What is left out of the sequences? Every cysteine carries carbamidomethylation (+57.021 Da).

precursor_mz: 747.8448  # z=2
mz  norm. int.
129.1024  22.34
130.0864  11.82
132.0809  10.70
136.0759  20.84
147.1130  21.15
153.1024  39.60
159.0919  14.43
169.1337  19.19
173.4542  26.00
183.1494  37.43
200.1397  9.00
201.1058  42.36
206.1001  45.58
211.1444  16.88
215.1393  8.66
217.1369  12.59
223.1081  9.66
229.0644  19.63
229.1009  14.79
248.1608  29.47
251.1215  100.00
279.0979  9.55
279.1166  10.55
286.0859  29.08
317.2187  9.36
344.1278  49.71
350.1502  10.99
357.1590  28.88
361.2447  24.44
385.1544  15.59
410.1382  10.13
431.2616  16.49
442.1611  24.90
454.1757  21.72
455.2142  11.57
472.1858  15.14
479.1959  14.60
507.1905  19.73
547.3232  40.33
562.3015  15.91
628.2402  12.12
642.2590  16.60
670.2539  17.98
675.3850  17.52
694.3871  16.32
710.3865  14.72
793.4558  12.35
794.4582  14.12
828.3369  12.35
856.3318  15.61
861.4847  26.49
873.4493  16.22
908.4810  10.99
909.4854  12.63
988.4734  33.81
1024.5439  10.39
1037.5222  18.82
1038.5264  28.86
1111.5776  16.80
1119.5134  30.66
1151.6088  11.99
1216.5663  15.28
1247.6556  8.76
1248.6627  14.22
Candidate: MFPMDYYWLTK
Assignment confidence: confident, 99%
Modifications: none; Precursor mass error: +1.8 ppm; Backbone bonds with an ion: 9 of 10; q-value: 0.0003; Protein match: ABC transporter, substrate-binding protein, family 5 (HMPREF0397_1636, D5REK1); Residues: 510-520; Species: Fusobacterium nucleatum; Measured neutral mass: 1493.675 Da; Residues whose order the peaks leave open: M1-F2
Ion assignments: [(129.1024, "y1-H2O"), (130.0864, "y1-NH3"), (136.0759, "imm Y"), (147.1130, "y1"), (159.0919, "imm W"), (248.1608, "y2"), (251.1215, "a2"), (279.1166, "b2"), (344.1278, "int(PMD)"), (361.2447, "y3"), (410.1382, "int(MDY)"), (442.1611, "int(DYY)"), (507.1905, "int(PMDY)"), (547.3232, "y4"), (628.2402, "int(DYYW)"), (670.2539, "int(PMDYY)"), (710.3865, "y5"), (856.3318, "int(PMDYYW)"), (873.4493, "y6"), (988.4734, "y7"), (1119.5134, "y8"), (1216.5663, "y9")]

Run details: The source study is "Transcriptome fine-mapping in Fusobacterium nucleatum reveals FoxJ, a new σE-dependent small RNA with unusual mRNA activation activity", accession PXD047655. Sample origin: Fusobacterium nucleatum subsp. nucleatum ATCC 23726. Sample details: strain: ATCC 23726; material: cells; genome: NZ_CP028109.1. The proteins underwent trypsin digestion. Instrument and fragmentation method: Orbitrap Fusion, HCD.